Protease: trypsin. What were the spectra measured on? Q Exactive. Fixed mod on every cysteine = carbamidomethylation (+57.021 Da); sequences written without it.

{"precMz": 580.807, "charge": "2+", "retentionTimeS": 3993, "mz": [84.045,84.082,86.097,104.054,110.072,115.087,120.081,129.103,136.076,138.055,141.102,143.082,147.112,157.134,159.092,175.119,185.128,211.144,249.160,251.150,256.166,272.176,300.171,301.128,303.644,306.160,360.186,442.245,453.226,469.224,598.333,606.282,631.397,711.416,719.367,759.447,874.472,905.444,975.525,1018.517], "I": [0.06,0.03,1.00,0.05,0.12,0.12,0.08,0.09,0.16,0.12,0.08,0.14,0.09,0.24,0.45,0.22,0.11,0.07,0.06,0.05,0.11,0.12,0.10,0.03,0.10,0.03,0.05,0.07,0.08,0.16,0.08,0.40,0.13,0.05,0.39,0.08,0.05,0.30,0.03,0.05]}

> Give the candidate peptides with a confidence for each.
AALWLHYMR
Certainty: 0.99

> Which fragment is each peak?
immonium L/I = 86.097, immonium W = 159.092, y_4 = 606.282, y_5 = 719.367, y_6 = 905.444, int AL-CO = 157.134, y_1 = 175.119, immonium Y = 136.076, y_3 = 469.224, b_2 = 143.082, a_2 = 115.087, immonium H = 110.072, int LW-CO = 272.176, int AL = 185.128, b_3 = 256.166, int LW = 300.171, y_4++ = 303.644, y_6++ = 453.226, b_4 = 442.245, y_5++ = 360.186, immonium M = 104.054, int LH = 251.150, int HY = 301.128, y_2 = 306.160